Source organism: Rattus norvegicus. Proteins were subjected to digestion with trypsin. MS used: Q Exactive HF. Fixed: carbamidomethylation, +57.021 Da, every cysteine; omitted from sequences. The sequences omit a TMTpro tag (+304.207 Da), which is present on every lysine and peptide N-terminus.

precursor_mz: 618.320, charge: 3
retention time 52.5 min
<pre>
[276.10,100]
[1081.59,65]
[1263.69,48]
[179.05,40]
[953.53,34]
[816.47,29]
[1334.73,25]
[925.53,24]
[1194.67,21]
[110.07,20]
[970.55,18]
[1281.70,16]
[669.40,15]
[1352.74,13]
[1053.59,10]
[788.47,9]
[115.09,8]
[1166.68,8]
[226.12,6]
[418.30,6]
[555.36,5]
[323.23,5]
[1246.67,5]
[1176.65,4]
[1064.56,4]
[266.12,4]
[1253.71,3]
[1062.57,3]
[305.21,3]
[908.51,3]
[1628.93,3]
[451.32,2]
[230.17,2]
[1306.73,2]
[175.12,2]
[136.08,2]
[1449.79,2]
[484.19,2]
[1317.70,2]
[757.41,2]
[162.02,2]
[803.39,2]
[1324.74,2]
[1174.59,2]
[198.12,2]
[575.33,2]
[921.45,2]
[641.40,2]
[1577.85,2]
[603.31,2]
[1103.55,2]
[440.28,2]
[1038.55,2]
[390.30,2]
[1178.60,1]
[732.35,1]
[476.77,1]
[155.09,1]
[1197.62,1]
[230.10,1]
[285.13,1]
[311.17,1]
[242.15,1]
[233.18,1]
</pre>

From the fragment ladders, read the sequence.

Neutral precursor mass: 1851.938 Da, from m/z 618.320 at charge 3+.

The b series goes from the N-terminus, and its starting value is a proton (1.007):
b1 418.30: +417.29 = L/I with the terminal +304.21
b2 555.36: +137.06 = H
b3 669.40: +114.04 = N
b4 816.47: +147.07 = F
b5 953.53: +137.06 = H
b6 1081.59: +128.06 = Q
b7 1194.67: +113.08 = L/I
b8 1281.70: +87.03 = S
b9 1352.74: +71.04 = A
b10 1449.79: +97.05 = P
b11 1577.85: +128.06 = Q
From the end of the b ladder to the whole peptide (MH+, less water): 257.08 = a gap, perhaps C(+57.02) + P, or E + Q

From these steps alone: LHNFHQLSAPQ(257.08 Da). L = Leu or Ile.

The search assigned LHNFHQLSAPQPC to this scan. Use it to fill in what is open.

The gap of 257.08 is PC(cam), calculated 257.083.
Total: 1851.937 Da calculated, 1851.938 Da from the precursor.

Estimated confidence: 99%
Peak identities: imm. H 110.07, y1 179.05, internal PQ-CO 198.12, internal PQ 226.12, internal QL 242.15, internal HQ 266.12, y2 276.10, internal FH 285.13, whole tag 305.21, a1 390.30, b1 418.30, y4-NH3 484.19, b2 555.36, a3 641.40, b3 669.40, a4 788.47, b4 816.47, a5 925.53, b5 953.53, a6 1053.59, b6-NH3 1064.56, b6 1081.59, a7 1166.68, b7-H2O 1176.65, b7 1194.67, a8 1253.71, b8-H2O 1263.69, b8 1281.70, a9 1324.74, b9-H2O 1334.73, b9 1352.74, b10 1449.79, b11 1577.85